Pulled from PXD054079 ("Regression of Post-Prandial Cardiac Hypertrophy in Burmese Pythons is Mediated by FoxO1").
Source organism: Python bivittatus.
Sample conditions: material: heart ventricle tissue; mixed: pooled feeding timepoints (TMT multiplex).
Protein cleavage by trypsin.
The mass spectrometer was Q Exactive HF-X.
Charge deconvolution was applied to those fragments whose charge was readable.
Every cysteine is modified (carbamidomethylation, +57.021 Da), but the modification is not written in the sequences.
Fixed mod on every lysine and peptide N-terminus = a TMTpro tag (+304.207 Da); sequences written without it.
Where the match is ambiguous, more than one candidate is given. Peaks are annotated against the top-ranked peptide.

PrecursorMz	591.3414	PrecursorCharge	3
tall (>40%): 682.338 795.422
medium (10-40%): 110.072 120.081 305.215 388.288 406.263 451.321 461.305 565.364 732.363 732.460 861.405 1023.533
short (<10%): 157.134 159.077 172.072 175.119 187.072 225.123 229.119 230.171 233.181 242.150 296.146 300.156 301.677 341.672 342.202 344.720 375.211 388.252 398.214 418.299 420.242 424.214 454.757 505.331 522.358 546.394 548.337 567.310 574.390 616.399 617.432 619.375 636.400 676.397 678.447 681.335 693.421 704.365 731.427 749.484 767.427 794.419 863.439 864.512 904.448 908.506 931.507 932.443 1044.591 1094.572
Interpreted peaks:
565.364	y2+ +KN
678.447	y3+ +L
749.484	y4+ +A
864.512	y5+ +D
420.242	b1+ +D
567.310	b2+ +F
682.338	b3+ +D
795.422	b4+ +L
908.506	b5+ +L
1023.533	b6+ +D
1094.572	b7+ +A
548.337	y2-NH3+
732.460	y4-NH3+
767.427	a4+
159.077	int(DA-CO)
187.072	int(DA)
229.119	int(DL)
300.156	int(LDA)
342.202	int(DLL)
546.394	int(LK)
617.432	int(ALK)
120.081	imm. F
305.215	tag ion
Best match: DFDLLDALKN (confident)
Formula: C68[13C]14H132N14[15N]4O24 | Monoisotopic mass: 1771.0013 Da | Matched intensity: 62% | Bonds covered: 8 of 9 | Protein match: Kininogen-1-like (LOC112542793, A0A9F5JC41) | Neutral mass: 1771.002 Da